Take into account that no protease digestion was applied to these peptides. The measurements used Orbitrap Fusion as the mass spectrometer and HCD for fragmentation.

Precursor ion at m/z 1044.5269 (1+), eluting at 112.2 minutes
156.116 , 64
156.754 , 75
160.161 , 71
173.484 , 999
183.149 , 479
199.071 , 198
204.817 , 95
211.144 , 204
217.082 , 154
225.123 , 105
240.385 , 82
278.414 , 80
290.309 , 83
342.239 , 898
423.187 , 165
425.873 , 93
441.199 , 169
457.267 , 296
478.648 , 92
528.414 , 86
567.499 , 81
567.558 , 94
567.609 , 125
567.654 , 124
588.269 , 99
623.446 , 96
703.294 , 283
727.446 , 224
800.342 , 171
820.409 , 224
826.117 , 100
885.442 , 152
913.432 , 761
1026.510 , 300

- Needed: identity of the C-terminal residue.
  Leucine or isoleucine, i.e. L/I.

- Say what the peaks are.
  [(342.239, "y3 +PLL"), (457.267, "y4 +D"), (820.409, "y7 +SEF"), (225.123, "b2 +(-17.03)-QL"), (441.199, "b4 +SE"), (588.269, "b5 +F"), (703.294, "b6 +D"), (800.342, "b7 +P"), (913.432, "b8 +L"), (423.187, "b4-H2O"), (885.442, "a8"), (1026.510, "precursor-H2O"), (183.149, "internal PL-CO"), (199.071, "internal SE-H2O"), (211.144, "internal PL"), (217.082, "internal SE")]

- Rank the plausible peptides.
  (-17.03)-QLSEFDPLL [0.99]

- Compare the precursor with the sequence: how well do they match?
  Using the theoretical m/z of 1044.5248, one obtains an error of +2.0 ppm.